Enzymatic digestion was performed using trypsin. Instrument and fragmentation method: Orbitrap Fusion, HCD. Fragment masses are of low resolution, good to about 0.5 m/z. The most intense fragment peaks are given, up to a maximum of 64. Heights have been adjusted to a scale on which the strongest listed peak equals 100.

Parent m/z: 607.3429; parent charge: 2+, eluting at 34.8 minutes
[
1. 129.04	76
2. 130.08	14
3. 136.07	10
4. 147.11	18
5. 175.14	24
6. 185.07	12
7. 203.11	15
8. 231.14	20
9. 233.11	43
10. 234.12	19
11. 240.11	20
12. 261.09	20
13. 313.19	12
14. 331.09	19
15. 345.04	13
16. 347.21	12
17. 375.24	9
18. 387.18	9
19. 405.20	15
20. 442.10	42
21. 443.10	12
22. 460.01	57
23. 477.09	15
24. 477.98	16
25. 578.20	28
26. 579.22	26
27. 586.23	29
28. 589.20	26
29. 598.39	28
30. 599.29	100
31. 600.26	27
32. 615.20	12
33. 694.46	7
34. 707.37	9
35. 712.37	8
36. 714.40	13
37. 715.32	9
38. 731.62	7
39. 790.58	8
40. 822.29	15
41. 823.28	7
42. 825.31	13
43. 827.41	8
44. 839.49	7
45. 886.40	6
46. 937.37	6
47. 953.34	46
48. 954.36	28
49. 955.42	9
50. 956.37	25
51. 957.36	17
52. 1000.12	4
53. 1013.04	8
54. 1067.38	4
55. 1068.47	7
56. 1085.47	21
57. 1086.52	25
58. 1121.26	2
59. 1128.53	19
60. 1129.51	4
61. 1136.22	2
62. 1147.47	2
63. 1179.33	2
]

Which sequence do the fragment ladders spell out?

With m/z 607.3429 and charge 2+, the precursor has a neutral mass of 1212.671 Da.

y series from the C-terminal end, starting value H2O + H+ (19.018):
y1 175.14: +156.12 = R
y? 599.29: +424.15 = an open gap
y? 714.40: +115.11 = D
y? 827.41: +113.01 = L/I
y? 956.37: +128.96 = E
y? 1085.47: +129.10 = E
Last y -> MH+ (whole peptide): 128.21 = K/Q

From the N-terminus, the b series, with one proton (1.007) as its origin:
b? 387.18: +386.17 = an open gap
b? 615.20: +228.02 = a mass that would fit D + L/I, or E + V, or M + P, or N + N
b? 712.37: +97.17 = P
b? 825.31: +112.94 = L/I
Last b ion to MH+ minus water: 370.36 = an open gap

Given the precursor mass, the b ion at 825.31 and the y ion at 175.14 break bonds that are 214.24 apart: a mass that would fit D + V, or L/I + T

These singly charged ions give only part of the sequence: (K/Q)EELDPL<214.24>R. Mass does not tell L from I, so L stands for either.

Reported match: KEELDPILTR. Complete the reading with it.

LT weighs 214.132, for the gap of 214.24.
Its calculated mass is 1212.671 Da, and the precursor gives 1212.671.

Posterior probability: 99%
Assigned peaks: y(1) = 175.14 | y(5) = 599.29 | y(6) = 714.40 | y(7) = 827.41 | y(8) = 956.37 | y(9) = 1085.47 | b(3) = 387.18 | b(5) = 615.20 | b(6) = 712.37 | b(7) = 825.31 | y(9)-H2O = 1067.38 | y(9)-NH3 = 1068.47 | b(2)-H2O = 240.11 | b(6)-H2O = 694.46 | prec-H2O 2+ = 598.39 | y(5) M+1 = 600.26 | y(8) M+1 = 957.36